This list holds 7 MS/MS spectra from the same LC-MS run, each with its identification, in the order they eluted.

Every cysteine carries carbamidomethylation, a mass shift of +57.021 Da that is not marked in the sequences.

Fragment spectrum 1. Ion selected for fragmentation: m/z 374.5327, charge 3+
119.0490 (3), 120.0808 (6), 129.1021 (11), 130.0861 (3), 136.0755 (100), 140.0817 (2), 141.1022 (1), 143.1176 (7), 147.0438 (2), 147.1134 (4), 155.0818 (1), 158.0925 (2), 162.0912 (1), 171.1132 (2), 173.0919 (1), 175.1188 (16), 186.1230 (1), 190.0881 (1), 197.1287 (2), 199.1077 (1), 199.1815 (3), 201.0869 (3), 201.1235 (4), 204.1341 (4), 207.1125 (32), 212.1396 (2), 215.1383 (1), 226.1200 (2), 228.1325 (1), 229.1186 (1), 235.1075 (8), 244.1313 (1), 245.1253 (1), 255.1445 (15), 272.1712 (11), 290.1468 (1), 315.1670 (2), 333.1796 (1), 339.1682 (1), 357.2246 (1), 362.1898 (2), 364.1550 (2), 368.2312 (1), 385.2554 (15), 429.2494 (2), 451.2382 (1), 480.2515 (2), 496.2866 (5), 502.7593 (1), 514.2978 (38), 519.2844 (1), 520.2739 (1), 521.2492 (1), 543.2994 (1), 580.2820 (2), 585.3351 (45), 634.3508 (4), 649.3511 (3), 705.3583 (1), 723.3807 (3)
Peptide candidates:
#1 VEGIDKFEGK (confidence 0.90)
PTMs: none
Intensity explained: 12%
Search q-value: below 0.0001
From protein: Ferredoxin--NADP reductase 2 (Rmet_2452, Q1LKJ7)
Neutral mass: 1120.576 Da
Residues the ladder does not order: V1-E2, G3-I4, D5-K6
Annotated peaks:
119.0490 3 n/a
120.0808 6 immonium F
129.1021 11 y1-H2O
130.0861 3 y1-NH3
136.0755 100 n/a
140.0817 2 n/a
141.1022 1 n/a
143.1176 7 n/a
147.0438 2 n/a
147.1134 4 y1
155.0818 1 n/a
158.0925 2 n/a
162.0912 1 n/a
171.1132 2 n/a
173.0919 1 n/a
175.1188 16 n/a
186.1230 1 y2-H2O
190.0881 1 n/a
197.1287 2 n/a
199.1077 1 n/a
199.1815 3 n/a
201.0869 3 n/a
201.1235 4 a2
204.1341 4 y2
207.1125 32 n/a
212.1396 2 n/a
215.1383 1 n/a
226.1200 2 n/a
228.1325 1 n/a
229.1186 1 b2
235.1075 8 n/a
244.1313 1 n/a
245.1253 1 n/a
255.1445 15 n/a
272.1712 11 n/a
290.1468 1 n/a
315.1670 2 y3-H2O
333.1796 1 y3
339.1682 1 n/a
357.2246 1 n/a
362.1898 2 y6^2+
364.1550 2 n/a
368.2312 1 n/a
385.2554 15 n/a
429.2494 2 n/a
451.2382 1 n/a
480.2515 2 y4
496.2866 5 n/a
502.7593 1 y9-H2O^2+
514.2978 38 n/a
519.2844 1 n/a
520.2739 1 n/a
521.2492 1 n/a
543.2994 1 n/a
580.2820 2 n/a
585.3351 45 n/a
634.3508 4 n/a
649.3511 3 n/a
705.3583 1 y6-H2O
723.3807 3 y6

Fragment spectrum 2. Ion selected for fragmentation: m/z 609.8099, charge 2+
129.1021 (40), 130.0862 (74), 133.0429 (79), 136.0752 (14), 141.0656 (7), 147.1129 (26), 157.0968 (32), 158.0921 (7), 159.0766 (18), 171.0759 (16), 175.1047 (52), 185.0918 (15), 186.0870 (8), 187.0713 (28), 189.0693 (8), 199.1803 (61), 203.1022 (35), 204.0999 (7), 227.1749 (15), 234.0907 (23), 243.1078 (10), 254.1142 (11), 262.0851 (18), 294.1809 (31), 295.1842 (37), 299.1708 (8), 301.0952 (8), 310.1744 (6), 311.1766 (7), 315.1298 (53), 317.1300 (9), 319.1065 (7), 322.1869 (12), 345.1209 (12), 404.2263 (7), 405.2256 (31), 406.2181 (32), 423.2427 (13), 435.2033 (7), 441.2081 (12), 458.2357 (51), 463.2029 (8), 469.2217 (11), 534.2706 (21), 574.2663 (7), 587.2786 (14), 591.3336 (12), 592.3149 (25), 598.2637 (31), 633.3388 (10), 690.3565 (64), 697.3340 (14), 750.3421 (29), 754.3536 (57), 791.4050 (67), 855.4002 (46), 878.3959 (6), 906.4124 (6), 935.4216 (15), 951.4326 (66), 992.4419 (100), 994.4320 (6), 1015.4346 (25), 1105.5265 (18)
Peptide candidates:
#1 ILGGQYEPGER (confidence 0.99)
PTMs: none
Intensity explained: 22%
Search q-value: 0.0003
From protein: Transcriptional regulator, GntR family (Rmet_3629, Q1LH75)
Neutral mass: 1217.605 Da
Residues the ladder does not order: P8-R11
Annotated peaks:
129.1021 40 n/a
130.0862 74 n/a
133.0429 79 n/a
136.0752 14 immonium Y
141.0656 7 n/a
147.1129 26 n/a
157.0968 32 n/a
158.0921 7 y1-NH3
159.0766 18 n/a
171.0759 16 n/a
175.1047 52 n/a
185.0918 15 n/a
186.0870 8 n/a
187.0713 28 n/a
189.0693 8 n/a
199.1803 61 a2
203.1022 35 n/a
204.0999 7 n/a
227.1749 15 b2
234.0907 23 n/a
243.1078 10 internal GGQ
254.1142 11 n/a
262.0851 18 n/a
294.1809 31 n/a
295.1842 37 n/a
299.1708 8 n/a
301.0952 8 n/a
310.1744 6 n/a
311.1766 7 n/a
315.1298 53 n/a
317.1300 9 n/a
319.1065 7 n/a
322.1869 12 n/a
345.1209 12 n/a
404.2263 7 n/a
405.2256 31 n/a
406.2181 32 n/a
423.2427 13 n/a
435.2033 7 n/a
441.2081 12 y4-NH3
458.2357 51 y4
463.2029 8 n/a
469.2217 11 n/a
534.2706 21 n/a
574.2663 7 n/a
587.2786 14 y5
591.3336 12 n/a
592.3149 25 n/a
598.2637 31 n/a
633.3388 10 n/a
690.3565 64 n/a
697.3340 14 n/a
750.3421 29 y6
754.3536 57 n/a
791.4050 67 n/a
855.4002 46 n/a
878.3959 6 y7
906.4124 6 n/a
935.4216 15 y8
951.4326 66 n/a
992.4419 100 y9
994.4320 6 n/a
1015.4346 25 n/a
1105.5265 18 y10
Likely also present: TTCTGVEM(ox)FR, charge 2, m/z 609.27; its peaks: 203.1022 (b2) | 322.1869 (y2) | 469.2217 (y3) | 598.2637 (y4) | 697.3340 (y5) | 754.3536 (y6) | 855.4002 (y7) | 1015.4346 (y8)

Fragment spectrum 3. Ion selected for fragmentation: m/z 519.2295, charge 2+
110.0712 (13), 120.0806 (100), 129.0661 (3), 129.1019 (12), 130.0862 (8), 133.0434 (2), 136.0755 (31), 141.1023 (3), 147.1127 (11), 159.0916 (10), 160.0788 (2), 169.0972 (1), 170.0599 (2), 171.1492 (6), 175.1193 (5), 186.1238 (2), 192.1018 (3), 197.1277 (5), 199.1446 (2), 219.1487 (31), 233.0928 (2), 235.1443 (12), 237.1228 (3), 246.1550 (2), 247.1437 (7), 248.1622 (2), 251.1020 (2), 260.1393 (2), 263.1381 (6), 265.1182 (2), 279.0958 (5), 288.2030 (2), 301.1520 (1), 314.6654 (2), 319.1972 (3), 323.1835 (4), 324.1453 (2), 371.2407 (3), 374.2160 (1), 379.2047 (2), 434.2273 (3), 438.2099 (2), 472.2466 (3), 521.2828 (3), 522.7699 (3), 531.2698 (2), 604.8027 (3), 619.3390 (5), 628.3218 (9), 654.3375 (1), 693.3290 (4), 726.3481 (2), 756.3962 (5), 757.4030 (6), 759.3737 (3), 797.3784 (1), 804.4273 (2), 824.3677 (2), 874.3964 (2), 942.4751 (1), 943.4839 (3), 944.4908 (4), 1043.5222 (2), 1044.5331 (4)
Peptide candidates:
#1 YDMPCPVR (confidence 0.99)
PTMs: only the fixed ones
Intensity explained: 17%
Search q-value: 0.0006
From protein: Proline iminopeptidase (Rmet_4027, Q1LG31)
Neutral mass: 1036.444 Da
Residues the ladder does not order: P6-V7
Annotated peaks:
110.0712 13 n/a
120.0806 100 n/a
129.0661 3 n/a
129.1019 12 n/a
130.0862 8 n/a
133.0434 2 immonium C(cam)
136.0755 31 immonium Y
141.1023 3 n/a
147.1127 11 n/a
159.0916 10 n/a
160.0788 2 n/a
169.0972 1 n/a
170.0599 2 n/a
171.1492 6 n/a
175.1193 5 y1
186.1238 2 n/a
192.1018 3 n/a
197.1277 5 n/a
199.1446 2 n/a
219.1487 31 n/a
233.0928 2 n/a
235.1443 12 n/a
237.1228 3 n/a
246.1550 2 n/a
247.1437 7 n/a
248.1622 2 n/a
251.1020 2 a2
260.1393 2 n/a
263.1381 6 n/a
265.1182 2 n/a
279.0958 5 b2
288.2030 2 n/a
301.1520 1 n/a
314.6654 2 y5^2+
319.1972 3 n/a
323.1835 4 n/a
324.1453 2 n/a
371.2407 3 y3
374.2160 1 n/a
379.2047 2 n/a
434.2273 3 n/a
438.2099 2 n/a
472.2466 3 n/a
521.2828 3 n/a
522.7699 3 n/a
531.2698 2 y4
604.8027 3 n/a
619.3390 5 n/a
628.3218 9 y5
654.3375 1 n/a
693.3290 4 n/a
726.3481 2 n/a
756.3962 5 n/a
757.4030 6 n/a
759.3737 3 y6
797.3784 1 n/a
804.4273 2 n/a
824.3677 2 n/a
874.3964 2 y7
942.4751 1 n/a
943.4839 3 n/a
944.4908 4 n/a
1043.5222 2 n/a
1044.5331 4 n/a

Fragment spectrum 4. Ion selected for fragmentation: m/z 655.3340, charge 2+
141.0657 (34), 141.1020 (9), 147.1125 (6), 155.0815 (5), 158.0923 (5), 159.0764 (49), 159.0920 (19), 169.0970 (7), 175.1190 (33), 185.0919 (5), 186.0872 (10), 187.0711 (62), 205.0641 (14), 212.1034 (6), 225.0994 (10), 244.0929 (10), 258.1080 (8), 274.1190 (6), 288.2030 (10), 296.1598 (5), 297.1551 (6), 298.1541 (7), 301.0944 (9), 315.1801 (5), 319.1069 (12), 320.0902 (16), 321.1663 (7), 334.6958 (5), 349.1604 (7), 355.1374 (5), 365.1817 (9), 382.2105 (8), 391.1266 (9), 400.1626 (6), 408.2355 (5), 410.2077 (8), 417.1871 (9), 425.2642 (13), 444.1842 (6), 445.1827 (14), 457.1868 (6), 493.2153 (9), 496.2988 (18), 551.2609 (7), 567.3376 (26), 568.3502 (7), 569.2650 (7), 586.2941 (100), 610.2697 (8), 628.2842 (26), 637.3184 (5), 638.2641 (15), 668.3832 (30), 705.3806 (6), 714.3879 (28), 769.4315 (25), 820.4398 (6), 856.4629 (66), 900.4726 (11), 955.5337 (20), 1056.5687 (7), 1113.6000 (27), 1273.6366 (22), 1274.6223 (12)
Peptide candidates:
#1 (pyro)-QLANWKPNAER (confidence 0.99)
PTMs: cyclisation to pyroglutamate on the N-terminus
Intensity explained: 23%
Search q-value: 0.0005
From protein: Aconitate hydratase (acnA2, Q1LKF7)
Neutral mass: 1308.653 Da
Residues the ladder does not order: Q1-A3, P7-E10
Annotated peaks:
141.0657 34 n/a
141.1020 9 n/a
147.1125 6 n/a
155.0815 5 n/a
158.0923 5 y1-NH3
159.0764 49 n/a
159.0920 19 immonium W
169.0970 7 n/a
175.1190 33 y1
185.0919 5 n/a
186.0872 10 n/a
187.0711 62 n/a
205.0641 14 n/a
212.1034 6 n/a
225.0994 10 n/a
244.0929 10 n/a
258.1080 8 n/a
274.1190 6 n/a
288.2030 10 n/a
296.1598 5 b3
297.1551 6 n/a
298.1541 7 n/a
301.0944 9 n/a
315.1801 5 n/a
319.1069 12 n/a
320.0902 16 n/a
321.1663 7 n/a
334.6958 5 n/a
349.1604 7 n/a
355.1374 5 n/a
365.1817 9 n/a
382.2105 8 a4
391.1266 9 n/a
400.1626 6 n/a
408.2355 5 n/a
410.2077 8 b4
417.1871 9 n/a
425.2642 13 n/a
444.1842 6 n/a
445.1827 14 n/a
457.1868 6 n/a
493.2153 9 n/a
496.2988 18 n/a
551.2609 7 n/a
567.3376 26 n/a
568.3502 7 n/a
569.2650 7 y5-NH3
586.2941 100 y5
610.2697 8 n/a
628.2842 26 n/a
637.3184 5 n/a
638.2641 15 n/a
668.3832 30 n/a
705.3806 6 n/a
714.3879 28 y6
769.4315 25 n/a
820.4398 6 n/a
856.4629 66 n/a
900.4726 11 y7
955.5337 20 n/a
1056.5687 7 n/a
1113.6000 27 n/a
1273.6366 22 n/a
1274.6223 12 n/a
Likely also present: GEADGM(ox)ICGTVSTTAAHLR, charge 3, m/z 654.97; its peaks: 187.0711 (b2) | 258.1080 (b3) | 288.2030 (y2) | 425.2642 (y3) | 496.2988 (y4) | 567.3376 (y5) | 668.3832 (y6) | 769.4315 (y7) | 856.4629 (y8) | 955.5337 (y9) | 1113.6000 (y11) | 1273.6366 (y12)

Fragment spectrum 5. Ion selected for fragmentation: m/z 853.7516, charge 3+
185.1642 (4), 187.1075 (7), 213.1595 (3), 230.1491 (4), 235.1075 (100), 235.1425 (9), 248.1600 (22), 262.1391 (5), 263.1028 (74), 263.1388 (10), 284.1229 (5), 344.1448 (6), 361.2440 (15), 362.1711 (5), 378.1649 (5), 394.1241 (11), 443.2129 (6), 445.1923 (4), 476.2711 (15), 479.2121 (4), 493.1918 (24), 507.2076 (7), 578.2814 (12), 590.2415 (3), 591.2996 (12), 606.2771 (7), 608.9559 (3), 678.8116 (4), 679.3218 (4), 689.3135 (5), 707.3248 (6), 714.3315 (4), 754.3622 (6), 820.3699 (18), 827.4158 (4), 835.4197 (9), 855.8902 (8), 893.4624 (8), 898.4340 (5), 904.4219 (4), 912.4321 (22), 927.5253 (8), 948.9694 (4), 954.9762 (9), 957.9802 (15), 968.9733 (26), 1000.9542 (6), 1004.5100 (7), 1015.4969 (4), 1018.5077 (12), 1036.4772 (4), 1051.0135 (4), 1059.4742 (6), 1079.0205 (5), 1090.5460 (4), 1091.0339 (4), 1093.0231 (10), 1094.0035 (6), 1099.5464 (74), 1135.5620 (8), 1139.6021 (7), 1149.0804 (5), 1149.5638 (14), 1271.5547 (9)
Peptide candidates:
#1 DFVPADEPYRTEPDRPDAIIVSG (confidence 0.99)
PTMs: none
Intensity explained: 51%
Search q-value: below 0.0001
From protein: Glutathione S-transferase (gst, Q1LS12)
Neutral mass: 2558.233 Da
Residues the ladder does not order: D1-F2, P8-E12, P13-D14, R15-D17, V21-G23
Annotated peaks:
185.1642 4 internal IV-CO
187.1075 7 internal VS
213.1595 3 internal IV
230.1491 4 n/a
235.1075 100 a2
235.1425 9 n/a
248.1600 22 n/a
262.1391 5 y3
263.1028 74 b2
263.1388 10 n/a
284.1229 5 internal PAD
344.1448 6 n/a
361.2440 15 n/a
362.1711 5 b3
378.1649 5 n/a
394.1241 11 n/a
443.2129 6 n/a
445.1923 4 n/a
476.2711 15 n/a
479.2121 4 n/a
493.1918 24 n/a
507.2076 7 n/a
578.2814 12 n/a
590.2415 3 n/a
591.2996 12 n/a
606.2771 7 n/a
608.9559 3 n/a
678.8116 4 n/a
679.3218 4 n/a
689.3135 5 n/a
707.3248 6 n/a
714.3315 4 n/a
754.3622 6 n/a
820.3699 18 n/a
827.4158 4 n/a
835.4197 9 n/a
855.8902 8 n/a
893.4624 8 y16^2+
898.4340 5 n/a
904.4219 4 n/a
912.4321 22 n/a
927.5253 8 y9
948.9694 4 y17-H2O^2+
954.9762 9 n/a
957.9802 15 y17^2+
968.9733 26 n/a
1000.9542 6 b17^2+
1004.5100 7 n/a
1015.4969 4 y18^2+
1018.5077 12 n/a
1036.4772 4 b18^2+
1051.0135 4 y19^2+
1059.4742 6 n/a
1079.0205 5 n/a
1090.5460 4 y20-H2O^2+
1091.0339 4 y20-NH3^2+
1093.0231 10 b19^2+
1094.0035 6 n/a
1099.5464 74 y20^2+
1135.5620 8 n/a
1139.6021 7 y11
1149.0804 5 y21^2+
1149.5638 14 b20^2+
1271.5547 9 n/a

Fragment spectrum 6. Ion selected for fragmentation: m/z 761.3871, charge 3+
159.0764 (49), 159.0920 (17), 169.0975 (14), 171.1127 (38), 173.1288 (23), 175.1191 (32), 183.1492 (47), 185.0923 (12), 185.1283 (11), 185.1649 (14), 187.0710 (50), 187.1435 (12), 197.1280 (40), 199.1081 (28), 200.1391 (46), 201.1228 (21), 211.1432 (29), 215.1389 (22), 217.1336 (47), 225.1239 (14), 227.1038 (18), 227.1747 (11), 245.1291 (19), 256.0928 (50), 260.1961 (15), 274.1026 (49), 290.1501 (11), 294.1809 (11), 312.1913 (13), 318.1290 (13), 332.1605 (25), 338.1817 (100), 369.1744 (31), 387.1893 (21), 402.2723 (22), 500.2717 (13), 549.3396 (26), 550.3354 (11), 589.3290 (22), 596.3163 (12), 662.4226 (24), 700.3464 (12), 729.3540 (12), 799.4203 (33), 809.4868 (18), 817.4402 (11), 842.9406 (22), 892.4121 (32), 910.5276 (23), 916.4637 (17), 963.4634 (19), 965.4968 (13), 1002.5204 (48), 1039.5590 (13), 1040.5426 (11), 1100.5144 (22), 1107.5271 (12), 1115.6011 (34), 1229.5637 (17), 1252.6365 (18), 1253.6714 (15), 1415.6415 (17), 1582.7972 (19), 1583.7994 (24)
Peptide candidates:
#1 (pyro)-QIEPFSPTFHLGQEVSVVER (confidence 0.90)
PTMs: cyclisation to pyroglutamate on the N-terminus
Intensity explained: 18%
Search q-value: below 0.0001
From protein: Ferredoxin--NADP reductase 2 (Rmet_2452, Q1LKJ7)
Neutral mass: 2281.139 Da
Residues the ladder does not order: Q1-I2, E3-P4, P7-H10, G12-Q13, E14-V15, S16-E19
Annotated peaks:
159.0764 49 n/a
159.0920 17 n/a
169.0975 14 n/a
171.1127 38 n/a
173.1288 23 n/a
175.1191 32 y1
183.1492 47 n/a
185.0923 12 n/a
185.1283 11 n/a
185.1649 14 n/a
187.0710 50 n/a
187.1435 12 n/a
197.1280 40 a2
199.1081 28 n/a
200.1391 46 n/a
201.1228 21 n/a
211.1432 29 n/a
215.1389 22 n/a
217.1336 47 n/a
225.1239 14 b2
227.1038 18 n/a
227.1747 11 n/a
245.1291 19 n/a
256.0928 50 n/a
260.1961 15 n/a
274.1026 49 n/a
290.1501 11 n/a
294.1809 11 n/a
312.1913 13 n/a
318.1290 13 n/a
332.1605 25 n/a
338.1817 100 n/a
369.1744 31 n/a
387.1893 21 n/a
402.2723 22 n/a
500.2717 13 n/a
549.3396 26 n/a
550.3354 11 n/a
589.3290 22 y5
596.3163 12 n/a
662.4226 24 n/a
700.3464 12 n/a
729.3540 12 n/a
799.4203 33 y14^2+
809.4868 18 n/a
817.4402 11 y7
842.9406 22 y15^2+
892.4121 32 n/a
910.5276 23 n/a
916.4637 17 y16^2+
963.4634 19 n/a
965.4968 13 n/a
1002.5204 48 y9
1039.5590 13 n/a
1040.5426 11 n/a
1100.5144 22 n/a
1107.5271 12 n/a
1115.6011 34 y10
1229.5637 17 n/a
1252.6365 18 n/a
1253.6714 15 n/a
1415.6415 17 n/a
1582.7972 19 n/a
1583.7994 24 n/a
Likely also present: DASLIAKPTSEEETFLFAAIK, charge 3, m/z 761.07; its peaks: 187.0710 (b2) | 260.1961 (y2) | 274.1026 (b3) | 387.1893 (b4) | 402.2723 (y4) | 500.2717 (b5) | 549.3396 (y5) | 662.4226 (y6) | 809.4868 (y7) | 1582.7972 (y14)

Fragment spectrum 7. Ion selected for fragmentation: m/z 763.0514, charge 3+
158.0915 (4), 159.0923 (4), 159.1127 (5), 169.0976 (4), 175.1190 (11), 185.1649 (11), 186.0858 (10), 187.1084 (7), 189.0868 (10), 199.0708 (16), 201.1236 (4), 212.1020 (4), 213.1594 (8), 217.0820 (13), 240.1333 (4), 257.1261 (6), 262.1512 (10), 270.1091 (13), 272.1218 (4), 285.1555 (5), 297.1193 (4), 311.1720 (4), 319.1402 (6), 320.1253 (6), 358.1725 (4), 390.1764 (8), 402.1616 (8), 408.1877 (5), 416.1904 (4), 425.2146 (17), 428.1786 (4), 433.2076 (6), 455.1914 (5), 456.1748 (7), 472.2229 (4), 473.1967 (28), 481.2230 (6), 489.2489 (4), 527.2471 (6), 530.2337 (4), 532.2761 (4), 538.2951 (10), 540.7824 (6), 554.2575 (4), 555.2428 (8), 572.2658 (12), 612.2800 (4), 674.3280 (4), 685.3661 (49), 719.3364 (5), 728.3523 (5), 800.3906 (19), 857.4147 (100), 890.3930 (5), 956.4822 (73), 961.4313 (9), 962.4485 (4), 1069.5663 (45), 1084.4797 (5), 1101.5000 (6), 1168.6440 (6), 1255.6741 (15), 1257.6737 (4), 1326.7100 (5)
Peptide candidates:
#1 DTANAVFGNAASVLVGDFLYSR (confidence 0.99)
PTMs: none
Intensity explained: 87%
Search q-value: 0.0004
From protein: Octaprenyl diphosphate synthase (ispB, Q1LIP7)
Neutral mass: 2286.132 Da
Residues the ladder does not order: D1-T2, A3-N4, G8-N9
Annotated peaks:
158.0915 4 y1-NH3
159.0923 4 n/a
159.1127 5 internal SV-CO
169.0976 4 internal SV-H2O
175.1190 11 y1
185.1649 11 internal VL-CO
186.0858 10 internal AN
187.1084 7 internal SV
189.0868 10 a2
199.0708 16 b2-H2O
201.1236 4 n/a
212.1020 4 n/a
213.1594 8 internal VL
217.0820 13 b2
240.1333 4 n/a
257.1261 6 internal ANA
262.1512 10 y2
270.1091 13 b3-H2O
272.1218 4 internal VGD
285.1555 5 internal NAV
297.1193 4 n/a
311.1720 4 n/a
319.1402 6 internal FGN
320.1253 6 internal GDF
358.1725 4 internal TANA
390.1764 8 internal FGNA
402.1616 8 b4
408.1877 5 y3-NH3
416.1904 4 n/a
425.2146 17 y3
428.1786 4 n/a
433.2076 6 internal GDFL
455.1914 5 b5-H2O
456.1748 7 b5-NH3
472.2229 4 n/a
473.1967 28 b5
481.2230 6 n/a
489.2489 4 n/a
527.2471 6 n/a
530.2337 4 n/a
532.2761 4 n/a
538.2951 10 y4
540.7824 6 n/a
554.2575 4 b6-H2O
555.2428 8 b6-NH3
572.2658 12 b6
612.2800 4 n/a
674.3280 4 n/a
685.3661 49 y5
719.3364 5 b7
728.3523 5 n/a
800.3906 19 y6
857.4147 100 y7
890.3930 5 b9
956.4822 73 y8
961.4313 9 b10
962.4485 4 n/a
1069.5663 45 y9
1084.4797 5 n/a
1101.5000 6 b12-H2O
1168.6440 6 y10
1255.6741 15 y11
1257.6737 4 n/a
1326.7100 5 y12

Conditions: Sample from Cupriavidus metallidurans CH34. Recorded for this sample: medium: Tris-buffered mineral salt medium with sodium gluconate. The protease used was trypsin. MS/MS on Orbitrap Exploris 480, fragmentation by HCD.